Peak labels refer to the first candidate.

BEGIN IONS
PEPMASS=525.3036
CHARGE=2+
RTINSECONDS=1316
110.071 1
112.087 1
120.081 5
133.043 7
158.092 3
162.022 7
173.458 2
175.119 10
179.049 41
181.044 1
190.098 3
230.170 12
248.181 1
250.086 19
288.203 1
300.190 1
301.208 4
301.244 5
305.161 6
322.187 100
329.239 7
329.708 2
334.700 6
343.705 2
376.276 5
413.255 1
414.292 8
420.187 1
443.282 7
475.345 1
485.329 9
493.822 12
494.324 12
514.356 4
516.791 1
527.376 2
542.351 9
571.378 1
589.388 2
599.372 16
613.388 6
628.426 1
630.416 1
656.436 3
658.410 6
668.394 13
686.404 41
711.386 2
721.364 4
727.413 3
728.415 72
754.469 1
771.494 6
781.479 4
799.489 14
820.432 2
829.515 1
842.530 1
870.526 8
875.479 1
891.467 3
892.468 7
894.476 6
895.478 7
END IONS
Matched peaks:
175.119,y1 +R
322.187,y2 +F
721.364,y6
329.239,b1 +(tmt)-V
443.282,b2 +N
542.351,b3 +V
613.388,b4 +A
728.415,b5 +D
875.479,b6 +F
158.092,y1-NH3
305.161,y2-NH3
420.187,y3-NH3
711.386,b5-NH3
301.244,a1
514.356,a3
516.791,prec-NH3++
112.087,imm(R-NH3)
120.081,imm(F)
230.170,intact tag
Likeliest peptide: (tmt)-VNVADFR 0.99
Molecular formula: C44[13C]4H77N12[15N]O13; Error: +5.5 ppm; Bond coverage: 6 of 6; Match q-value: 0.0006; Measured neutral mass: 1048.593 Da

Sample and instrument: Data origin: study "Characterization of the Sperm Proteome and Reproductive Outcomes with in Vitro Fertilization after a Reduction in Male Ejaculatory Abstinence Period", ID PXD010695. The biological source of the sample is Homo sapiens. Conditions of this sample: material: sperm from semen; clinical group: normal. The peptides come from proteins digested with trypsin. The spectra come from Orbitrap Fusion, and fragmentation was by HCD.